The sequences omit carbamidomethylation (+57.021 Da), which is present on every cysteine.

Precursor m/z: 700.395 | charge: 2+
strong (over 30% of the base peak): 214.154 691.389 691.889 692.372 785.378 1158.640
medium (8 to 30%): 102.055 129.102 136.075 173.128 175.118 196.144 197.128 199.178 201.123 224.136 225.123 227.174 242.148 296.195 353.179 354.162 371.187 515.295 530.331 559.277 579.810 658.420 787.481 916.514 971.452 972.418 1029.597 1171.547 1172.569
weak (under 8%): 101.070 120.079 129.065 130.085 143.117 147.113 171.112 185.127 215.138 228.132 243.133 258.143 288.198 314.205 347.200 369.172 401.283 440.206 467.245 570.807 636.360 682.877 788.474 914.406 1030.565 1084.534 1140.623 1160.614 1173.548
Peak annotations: 101.070 = a1, 102.055 = E immonium, 175.118 = y1, 199.178 = int IL-CO, 214.154 = a2, 215.138 = int IE-CO, 224.136 = b2-H2O, 225.123 = b2-NH3, 227.174 = int IL, 242.148 = b2, 243.133 = int IE, 258.143 = int EK, 288.198 = y2, 353.179 = b3-H2O, 354.162 = b3-NH3, 371.187 = b3, 401.283 = y3, 467.245 = b4-NH3, 515.295 = y8^2, 530.331 = y4, 570.807 = y9-H2O^2, 579.810 = y9^2, 636.360 = y10^2, 658.420 = y5, 691.389 = parent-H2O^2, 691.889 = parent-NH3^2, 787.481 = y6, 916.514 = y7, 1029.597 = y8, 1140.623 = y9-H2O, 1158.640 = y9
Assignment: QIELEEKEILR, high
PTMs: none
Formula: C61H106N16O21
Theoretical neutral mass: 1398.7718 Da
Backbone bonds with an ion: 10 of 10
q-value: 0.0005
Taxon: Bacillus subtilis
Observed mass: 1398.775 Da

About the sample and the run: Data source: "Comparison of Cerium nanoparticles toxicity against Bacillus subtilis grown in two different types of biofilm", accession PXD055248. organism=Bacillus subtilis. Conditions of this sample: strain: NCIB3610. Proteolysis: trypsin. Spectra were acquired on Q Exactive.